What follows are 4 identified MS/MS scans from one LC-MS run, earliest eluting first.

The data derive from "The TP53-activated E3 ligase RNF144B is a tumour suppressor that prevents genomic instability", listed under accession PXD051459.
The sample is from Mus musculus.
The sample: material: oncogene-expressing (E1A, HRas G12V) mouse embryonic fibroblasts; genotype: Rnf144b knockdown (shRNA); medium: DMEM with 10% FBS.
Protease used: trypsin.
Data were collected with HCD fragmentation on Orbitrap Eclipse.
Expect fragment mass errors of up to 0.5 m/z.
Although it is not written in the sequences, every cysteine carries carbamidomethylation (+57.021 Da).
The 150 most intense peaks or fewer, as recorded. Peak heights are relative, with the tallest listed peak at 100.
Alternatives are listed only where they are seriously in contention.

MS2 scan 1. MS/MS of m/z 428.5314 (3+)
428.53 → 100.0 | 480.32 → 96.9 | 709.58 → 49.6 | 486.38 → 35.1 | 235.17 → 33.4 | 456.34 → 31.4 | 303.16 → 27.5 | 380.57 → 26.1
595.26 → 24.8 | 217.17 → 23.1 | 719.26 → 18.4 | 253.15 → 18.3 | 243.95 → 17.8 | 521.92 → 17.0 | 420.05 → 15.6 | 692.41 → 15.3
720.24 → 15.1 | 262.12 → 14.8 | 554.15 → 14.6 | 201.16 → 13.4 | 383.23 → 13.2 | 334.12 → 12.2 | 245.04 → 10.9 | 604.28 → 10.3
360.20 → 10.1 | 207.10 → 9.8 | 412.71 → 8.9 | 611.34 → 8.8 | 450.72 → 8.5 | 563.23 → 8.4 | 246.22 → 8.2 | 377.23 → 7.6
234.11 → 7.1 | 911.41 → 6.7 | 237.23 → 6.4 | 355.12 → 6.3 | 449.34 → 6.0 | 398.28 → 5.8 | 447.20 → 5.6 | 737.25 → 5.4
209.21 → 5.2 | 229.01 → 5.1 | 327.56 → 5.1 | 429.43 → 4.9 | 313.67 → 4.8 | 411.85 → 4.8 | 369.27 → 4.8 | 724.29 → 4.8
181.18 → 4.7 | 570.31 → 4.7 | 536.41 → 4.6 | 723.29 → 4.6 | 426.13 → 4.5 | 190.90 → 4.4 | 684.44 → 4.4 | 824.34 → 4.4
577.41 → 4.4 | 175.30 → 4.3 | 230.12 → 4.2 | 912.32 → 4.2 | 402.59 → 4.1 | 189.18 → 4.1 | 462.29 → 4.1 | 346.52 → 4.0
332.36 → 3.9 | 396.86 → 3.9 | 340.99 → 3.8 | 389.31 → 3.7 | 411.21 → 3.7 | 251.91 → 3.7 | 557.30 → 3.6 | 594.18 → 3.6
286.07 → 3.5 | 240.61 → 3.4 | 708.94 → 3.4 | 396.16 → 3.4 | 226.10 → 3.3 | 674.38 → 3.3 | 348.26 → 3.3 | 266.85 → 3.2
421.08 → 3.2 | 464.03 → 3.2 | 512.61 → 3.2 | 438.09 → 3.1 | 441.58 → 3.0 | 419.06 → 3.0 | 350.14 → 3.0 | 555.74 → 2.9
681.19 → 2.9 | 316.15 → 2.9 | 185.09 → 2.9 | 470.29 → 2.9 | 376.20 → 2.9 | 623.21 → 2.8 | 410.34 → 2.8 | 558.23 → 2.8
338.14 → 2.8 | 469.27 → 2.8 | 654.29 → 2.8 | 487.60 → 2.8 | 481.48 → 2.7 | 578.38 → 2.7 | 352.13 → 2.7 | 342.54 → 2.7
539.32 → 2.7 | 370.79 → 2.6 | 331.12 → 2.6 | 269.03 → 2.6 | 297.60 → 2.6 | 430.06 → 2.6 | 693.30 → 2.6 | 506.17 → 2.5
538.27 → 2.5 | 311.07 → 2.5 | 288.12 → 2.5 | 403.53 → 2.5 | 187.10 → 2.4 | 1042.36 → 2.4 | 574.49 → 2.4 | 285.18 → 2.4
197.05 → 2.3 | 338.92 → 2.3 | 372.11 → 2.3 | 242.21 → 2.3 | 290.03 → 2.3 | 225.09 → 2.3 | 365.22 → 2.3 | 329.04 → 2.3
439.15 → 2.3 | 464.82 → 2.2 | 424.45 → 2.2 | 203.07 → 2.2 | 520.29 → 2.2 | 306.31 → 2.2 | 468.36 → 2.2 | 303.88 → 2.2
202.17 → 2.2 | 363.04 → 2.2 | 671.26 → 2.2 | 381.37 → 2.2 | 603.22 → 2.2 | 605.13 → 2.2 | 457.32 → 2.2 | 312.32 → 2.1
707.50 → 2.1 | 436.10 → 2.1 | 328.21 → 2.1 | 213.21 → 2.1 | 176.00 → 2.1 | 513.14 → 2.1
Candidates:
  GSPMSSGGHPVDR | very strong
Fragment assignments:
242.21  b3
243.95  y4^2
360.20  y7-18^2
380.57  y11^3
389.31  y3
412.71  y8^2
456.34  y9^2
486.38  y4
521.92  y10^2
604.28  b7
605.13  b7 iso1
911.41  y9
912.32  y9 iso1

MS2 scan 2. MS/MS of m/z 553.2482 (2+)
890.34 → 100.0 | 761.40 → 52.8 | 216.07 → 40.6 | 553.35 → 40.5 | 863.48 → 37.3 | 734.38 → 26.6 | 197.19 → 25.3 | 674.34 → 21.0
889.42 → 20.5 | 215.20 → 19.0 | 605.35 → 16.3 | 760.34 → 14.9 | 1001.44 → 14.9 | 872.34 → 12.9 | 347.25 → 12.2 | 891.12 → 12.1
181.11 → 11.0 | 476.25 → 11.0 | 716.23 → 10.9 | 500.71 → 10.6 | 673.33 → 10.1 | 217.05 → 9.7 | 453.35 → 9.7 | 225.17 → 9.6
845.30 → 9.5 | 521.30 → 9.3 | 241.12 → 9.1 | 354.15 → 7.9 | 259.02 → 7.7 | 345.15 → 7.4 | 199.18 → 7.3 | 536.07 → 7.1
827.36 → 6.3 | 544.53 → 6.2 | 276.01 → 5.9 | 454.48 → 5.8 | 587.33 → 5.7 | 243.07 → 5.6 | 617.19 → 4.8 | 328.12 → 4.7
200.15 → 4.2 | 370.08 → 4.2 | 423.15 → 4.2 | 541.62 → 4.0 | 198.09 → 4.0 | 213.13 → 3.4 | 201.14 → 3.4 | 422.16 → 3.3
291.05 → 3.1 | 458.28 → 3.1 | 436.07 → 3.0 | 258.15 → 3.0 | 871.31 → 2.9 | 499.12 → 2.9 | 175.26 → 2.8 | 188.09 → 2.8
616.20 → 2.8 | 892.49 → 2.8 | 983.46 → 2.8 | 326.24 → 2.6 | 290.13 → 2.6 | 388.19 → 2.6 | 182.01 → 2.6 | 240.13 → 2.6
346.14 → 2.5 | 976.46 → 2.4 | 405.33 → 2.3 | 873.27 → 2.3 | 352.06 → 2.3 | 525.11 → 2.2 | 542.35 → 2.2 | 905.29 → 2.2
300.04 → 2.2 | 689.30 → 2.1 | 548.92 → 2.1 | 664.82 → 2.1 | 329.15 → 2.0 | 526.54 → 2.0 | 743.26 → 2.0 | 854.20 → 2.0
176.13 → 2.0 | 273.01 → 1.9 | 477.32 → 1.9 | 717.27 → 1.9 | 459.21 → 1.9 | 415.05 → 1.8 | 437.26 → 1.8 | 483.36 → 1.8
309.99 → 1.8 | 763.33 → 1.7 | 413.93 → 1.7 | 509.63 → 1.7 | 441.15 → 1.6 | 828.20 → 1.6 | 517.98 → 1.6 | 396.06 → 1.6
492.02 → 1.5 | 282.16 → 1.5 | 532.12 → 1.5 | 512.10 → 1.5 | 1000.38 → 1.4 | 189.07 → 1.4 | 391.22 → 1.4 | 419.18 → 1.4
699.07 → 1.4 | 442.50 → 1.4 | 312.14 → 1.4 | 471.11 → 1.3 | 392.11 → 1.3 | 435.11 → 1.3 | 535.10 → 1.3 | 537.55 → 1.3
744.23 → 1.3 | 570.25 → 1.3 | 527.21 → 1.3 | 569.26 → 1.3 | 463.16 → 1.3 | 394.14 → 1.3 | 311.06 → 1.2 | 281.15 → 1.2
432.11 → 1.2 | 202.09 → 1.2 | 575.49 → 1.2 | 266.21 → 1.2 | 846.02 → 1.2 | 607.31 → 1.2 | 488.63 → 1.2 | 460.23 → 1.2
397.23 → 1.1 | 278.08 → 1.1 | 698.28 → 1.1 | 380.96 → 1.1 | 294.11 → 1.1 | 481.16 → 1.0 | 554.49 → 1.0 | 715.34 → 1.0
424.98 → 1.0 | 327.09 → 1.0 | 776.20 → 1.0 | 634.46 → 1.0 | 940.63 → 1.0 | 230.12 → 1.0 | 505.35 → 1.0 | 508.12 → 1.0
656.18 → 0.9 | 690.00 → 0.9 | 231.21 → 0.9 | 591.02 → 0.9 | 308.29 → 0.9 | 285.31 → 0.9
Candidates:
  ELEEEEAEK | very strong
Fragment assignments:
215.20  a2
225.17  b2-18
258.15  y2-18
347.25  y3
354.15  b3-18
458.28  y4-18
476.25  y4
477.32  y4 iso1
587.33  y5-18
605.35  y5
734.38  y6
863.48  y7
976.46  y8

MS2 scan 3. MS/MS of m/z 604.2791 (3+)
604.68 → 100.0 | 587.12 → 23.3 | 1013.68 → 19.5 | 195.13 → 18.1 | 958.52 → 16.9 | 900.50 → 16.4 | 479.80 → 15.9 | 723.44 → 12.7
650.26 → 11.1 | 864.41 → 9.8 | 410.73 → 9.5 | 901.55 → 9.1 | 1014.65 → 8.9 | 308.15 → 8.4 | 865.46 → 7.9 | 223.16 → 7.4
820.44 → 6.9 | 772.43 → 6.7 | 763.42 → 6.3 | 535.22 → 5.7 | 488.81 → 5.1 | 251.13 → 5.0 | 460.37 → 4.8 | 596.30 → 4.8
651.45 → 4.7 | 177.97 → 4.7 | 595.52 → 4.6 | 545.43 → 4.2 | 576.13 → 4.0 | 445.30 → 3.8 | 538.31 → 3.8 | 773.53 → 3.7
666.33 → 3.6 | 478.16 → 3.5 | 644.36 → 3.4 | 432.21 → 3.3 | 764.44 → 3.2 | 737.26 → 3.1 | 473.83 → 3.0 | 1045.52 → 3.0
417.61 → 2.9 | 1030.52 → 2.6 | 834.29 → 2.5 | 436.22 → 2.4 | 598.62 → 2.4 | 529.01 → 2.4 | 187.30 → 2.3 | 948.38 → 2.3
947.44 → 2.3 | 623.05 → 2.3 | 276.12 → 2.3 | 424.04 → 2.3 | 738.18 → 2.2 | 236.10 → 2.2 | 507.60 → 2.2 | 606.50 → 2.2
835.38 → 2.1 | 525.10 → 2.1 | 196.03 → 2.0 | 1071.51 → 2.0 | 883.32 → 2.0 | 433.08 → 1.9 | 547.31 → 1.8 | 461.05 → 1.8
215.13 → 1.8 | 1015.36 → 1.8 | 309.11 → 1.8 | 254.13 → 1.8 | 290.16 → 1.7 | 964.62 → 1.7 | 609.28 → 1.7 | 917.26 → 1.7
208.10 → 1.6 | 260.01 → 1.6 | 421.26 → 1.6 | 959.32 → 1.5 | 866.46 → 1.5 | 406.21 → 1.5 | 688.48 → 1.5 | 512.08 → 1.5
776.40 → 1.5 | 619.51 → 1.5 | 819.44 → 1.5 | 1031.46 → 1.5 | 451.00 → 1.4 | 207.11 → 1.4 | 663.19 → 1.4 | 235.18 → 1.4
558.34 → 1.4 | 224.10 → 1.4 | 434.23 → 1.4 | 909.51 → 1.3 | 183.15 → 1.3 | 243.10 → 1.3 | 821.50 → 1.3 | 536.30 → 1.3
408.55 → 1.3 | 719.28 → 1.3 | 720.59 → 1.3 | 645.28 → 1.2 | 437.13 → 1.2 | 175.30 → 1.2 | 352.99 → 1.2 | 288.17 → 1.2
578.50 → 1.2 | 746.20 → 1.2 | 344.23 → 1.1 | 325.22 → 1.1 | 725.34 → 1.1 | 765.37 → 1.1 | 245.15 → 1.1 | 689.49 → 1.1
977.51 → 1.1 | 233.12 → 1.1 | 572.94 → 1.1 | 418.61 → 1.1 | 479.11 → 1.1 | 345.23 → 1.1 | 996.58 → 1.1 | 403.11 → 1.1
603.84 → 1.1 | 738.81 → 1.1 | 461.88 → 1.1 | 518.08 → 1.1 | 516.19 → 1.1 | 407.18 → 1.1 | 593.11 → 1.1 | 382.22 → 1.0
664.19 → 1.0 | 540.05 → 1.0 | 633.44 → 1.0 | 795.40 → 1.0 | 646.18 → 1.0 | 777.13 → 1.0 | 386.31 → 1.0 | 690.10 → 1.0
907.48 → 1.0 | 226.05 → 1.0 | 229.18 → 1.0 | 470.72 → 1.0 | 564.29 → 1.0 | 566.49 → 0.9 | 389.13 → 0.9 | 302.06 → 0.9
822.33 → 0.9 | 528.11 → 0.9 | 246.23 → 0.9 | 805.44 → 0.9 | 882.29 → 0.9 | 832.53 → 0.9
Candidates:
  MQPHGADPLTLDECAR | very strong
Fragment assignments:
276.12  b5^2
406.21  y3
417.61  b8^2
525.10  b10^2
535.22  y4
536.30  y4 iso1
595.52  y10^2
598.62  p-18^3
650.26  y5
651.45  y5 iso1
737.26  b7
763.42  y6
764.44  y6 iso1
834.29  b8
864.41  y7
947.44  b9
977.51  y8
1030.52  b10-18
1031.46  b10-18 iso1

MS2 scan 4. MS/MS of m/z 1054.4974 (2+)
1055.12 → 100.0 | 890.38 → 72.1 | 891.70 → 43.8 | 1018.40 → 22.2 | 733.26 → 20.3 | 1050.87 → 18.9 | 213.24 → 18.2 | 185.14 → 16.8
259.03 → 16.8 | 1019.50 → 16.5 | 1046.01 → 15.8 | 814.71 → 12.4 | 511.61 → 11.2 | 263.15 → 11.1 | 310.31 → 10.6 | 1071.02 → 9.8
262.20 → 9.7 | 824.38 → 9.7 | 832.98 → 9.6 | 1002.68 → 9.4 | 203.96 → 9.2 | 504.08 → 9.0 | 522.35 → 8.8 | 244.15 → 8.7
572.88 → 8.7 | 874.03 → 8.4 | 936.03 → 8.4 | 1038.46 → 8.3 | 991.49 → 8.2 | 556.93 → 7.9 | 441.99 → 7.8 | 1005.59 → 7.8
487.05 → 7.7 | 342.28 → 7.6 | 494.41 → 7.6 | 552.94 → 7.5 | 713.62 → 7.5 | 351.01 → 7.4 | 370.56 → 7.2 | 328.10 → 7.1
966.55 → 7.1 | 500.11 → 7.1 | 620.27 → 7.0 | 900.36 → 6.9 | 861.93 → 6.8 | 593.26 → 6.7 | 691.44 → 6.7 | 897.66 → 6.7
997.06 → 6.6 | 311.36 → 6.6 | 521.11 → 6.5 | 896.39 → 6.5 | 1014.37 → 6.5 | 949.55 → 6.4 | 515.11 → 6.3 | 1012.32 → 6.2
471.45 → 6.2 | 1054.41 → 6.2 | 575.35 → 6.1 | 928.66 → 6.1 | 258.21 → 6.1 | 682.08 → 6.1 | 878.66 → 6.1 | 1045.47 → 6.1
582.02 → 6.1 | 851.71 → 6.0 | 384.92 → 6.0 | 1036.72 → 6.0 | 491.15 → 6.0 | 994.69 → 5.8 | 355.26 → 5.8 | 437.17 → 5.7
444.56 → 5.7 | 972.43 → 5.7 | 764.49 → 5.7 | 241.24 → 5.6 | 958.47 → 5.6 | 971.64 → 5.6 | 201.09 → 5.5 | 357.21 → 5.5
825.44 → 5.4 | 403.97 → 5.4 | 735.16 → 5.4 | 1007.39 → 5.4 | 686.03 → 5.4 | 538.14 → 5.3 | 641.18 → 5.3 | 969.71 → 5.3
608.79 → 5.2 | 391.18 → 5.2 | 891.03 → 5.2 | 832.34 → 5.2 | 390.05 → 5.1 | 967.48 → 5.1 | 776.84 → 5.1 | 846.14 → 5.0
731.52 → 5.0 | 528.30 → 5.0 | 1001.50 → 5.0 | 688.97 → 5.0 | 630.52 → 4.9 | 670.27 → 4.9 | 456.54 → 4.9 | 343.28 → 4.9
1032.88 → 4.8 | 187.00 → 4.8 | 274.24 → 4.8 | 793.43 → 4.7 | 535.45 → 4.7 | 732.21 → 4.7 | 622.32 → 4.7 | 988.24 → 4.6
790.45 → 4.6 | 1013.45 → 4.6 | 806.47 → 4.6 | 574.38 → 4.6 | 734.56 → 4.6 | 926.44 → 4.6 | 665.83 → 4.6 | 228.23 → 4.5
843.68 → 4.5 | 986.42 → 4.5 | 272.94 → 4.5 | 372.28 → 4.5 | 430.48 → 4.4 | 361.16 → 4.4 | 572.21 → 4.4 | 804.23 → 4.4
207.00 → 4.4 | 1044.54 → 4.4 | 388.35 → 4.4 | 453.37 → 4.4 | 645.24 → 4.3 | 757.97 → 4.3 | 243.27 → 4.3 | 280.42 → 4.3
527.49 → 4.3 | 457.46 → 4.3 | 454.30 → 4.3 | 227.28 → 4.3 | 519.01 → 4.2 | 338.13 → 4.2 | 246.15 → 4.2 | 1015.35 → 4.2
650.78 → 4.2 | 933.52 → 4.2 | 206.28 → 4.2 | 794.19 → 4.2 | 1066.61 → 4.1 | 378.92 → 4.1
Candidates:
  VLEEFDVEEQPGTMLESR | very strong
Fragment assignments:
185.14  a2
213.24  b2
262.20  y2
342.28  b3
391.18  y3
504.08  y4
733.26  b6
793.43  y7
832.34  b7
890.38  y8
1018.40  y9
1019.50  y9 iso1
1045.47  p-18^2